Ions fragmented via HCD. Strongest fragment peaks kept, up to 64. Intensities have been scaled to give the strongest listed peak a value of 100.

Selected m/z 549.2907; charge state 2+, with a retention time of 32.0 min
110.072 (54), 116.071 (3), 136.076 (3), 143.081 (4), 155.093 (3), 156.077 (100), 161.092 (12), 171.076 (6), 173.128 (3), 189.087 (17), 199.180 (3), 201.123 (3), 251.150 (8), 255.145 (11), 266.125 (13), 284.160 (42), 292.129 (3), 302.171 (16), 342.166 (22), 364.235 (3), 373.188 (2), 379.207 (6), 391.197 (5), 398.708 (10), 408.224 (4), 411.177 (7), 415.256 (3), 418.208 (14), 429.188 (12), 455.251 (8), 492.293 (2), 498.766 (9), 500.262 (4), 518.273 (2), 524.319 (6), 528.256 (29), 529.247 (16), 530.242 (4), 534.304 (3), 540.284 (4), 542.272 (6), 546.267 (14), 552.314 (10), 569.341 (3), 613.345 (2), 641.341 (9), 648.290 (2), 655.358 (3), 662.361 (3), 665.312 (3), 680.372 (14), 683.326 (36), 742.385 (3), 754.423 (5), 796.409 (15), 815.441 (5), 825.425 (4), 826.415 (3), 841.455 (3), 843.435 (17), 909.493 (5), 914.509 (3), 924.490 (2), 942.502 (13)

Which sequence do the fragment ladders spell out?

Charge 2+ and m/z 549.2907 put the neutral mass of the precursor at 1096.567 Da.

y series, read from the C-terminus, beginning at water plus a proton (19.018):
y1 156.077: +137.059 = H
y2 255.145: +99.068 = V
y3 418.208: +163.063 = Y
y4 546.267: +128.059 = Q
y5 683.326: +137.059 = H
y6 796.409: +113.083 = L/I
y7 909.493: +113.084 = L/I
From the last y ion up to MH+: 188.08 = a gap consistent with G + M, or S + T

b series (read from the N-terminus; start 1.007, a proton):
b2 189.087: +188.080 = a gap consistent with G + M, or S + T
b3 302.171: +113.084 = L/I
b4 415.256: +113.085 = L/I
b5 552.314: +137.058 = H
b6 680.372: +128.058 = Q
b7 843.435: +163.063 = Y
b8 942.502: +99.067 = V
From the end of the b ladder to the whole peptide (MH+, less water): 137.06 = H

Sequence with mass gaps: [188.080]LLHQYVH. Read L as L or I.

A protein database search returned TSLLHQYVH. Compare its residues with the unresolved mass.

- TS: calculated 188.080, observed 188.080
The whole peptide comes to 1096.567 Da, against 1096.567 measured.

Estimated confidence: 99%
Fragment annotation:
  156.077 y1
  255.145 y2
  418.208 y3
  546.267 y4
  683.326 y5
  342.166 y5^2
  796.409 y6
  398.708 y6^2
  909.493 y7
  455.251 y7^2
  498.766 y8^2
  189.087 b2
  302.171 b3
  415.256 b4
  552.314 b5
  680.372 b6
  843.435 b7
  942.502 b8
  528.256 y4-H2O
  171.076 b2-H2O
  284.160 b3-H2O
  534.304 b5-H2O
  662.361 b6-H2O
  825.425 b7-H2O
  826.415 b7-NH3
  924.490 b8-H2O
  161.092 a2
  524.319 a5
  815.441 a7
  914.509 a8
  540.284 p-H2O^2
  173.128 int. SL-CO
  201.123 int. SL
  251.150 int. LH
  266.125 int. HQ
  292.129 int. QY
  364.235 int. LLH
  379.207 int. LHQ
  391.197 int. QYV
  429.188 int. HQY
  492.293 int. LLHQ
  542.272 int. LHQY
  110.072 imm H
  136.076 imm Y